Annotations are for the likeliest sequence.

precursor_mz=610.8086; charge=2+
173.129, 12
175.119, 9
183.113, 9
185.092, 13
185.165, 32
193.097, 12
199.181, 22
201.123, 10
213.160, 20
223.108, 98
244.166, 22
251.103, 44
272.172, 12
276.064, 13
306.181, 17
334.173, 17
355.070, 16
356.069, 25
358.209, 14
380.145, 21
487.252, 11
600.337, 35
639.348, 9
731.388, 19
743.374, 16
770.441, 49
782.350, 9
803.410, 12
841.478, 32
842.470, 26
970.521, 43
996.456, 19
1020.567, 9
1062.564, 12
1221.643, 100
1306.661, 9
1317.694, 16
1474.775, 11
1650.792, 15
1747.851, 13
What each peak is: 244.17 [y2+], 358.21 [y3+], 487.25 [y4+], 600.34 [y5+], 770.44 [y7+], 841.48 [y8+], 970.52 [y9+], 251.10 [b2+], 380.15 [b3+], 223.11 [a2+]
Call: SYEAGILENPK
Confidence: 99%
Competing matches: none found
Mods: none
Elemental formula: C54H85N13O19
Monoisotopic mass: 1219.6085 Da
Matched intensity: 41%
Cleavages seen: 7 of 10
Species: Mus musculus
Measured neutral mass: 1219.603 Da
Residues whose order the peaks leave open: S1-Y2, G5-I6, P10-K11

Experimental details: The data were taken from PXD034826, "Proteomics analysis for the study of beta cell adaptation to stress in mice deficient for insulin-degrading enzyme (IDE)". The sample was prepared from Mus musculus. Experimental condition: strain: NOD; material: pancreatic islets. Protein digestion was performed with trypsin. Measured on timsTOF. The peak lists were processed by MaxQuant, which moves fragments of known charge to their 1+ m/z.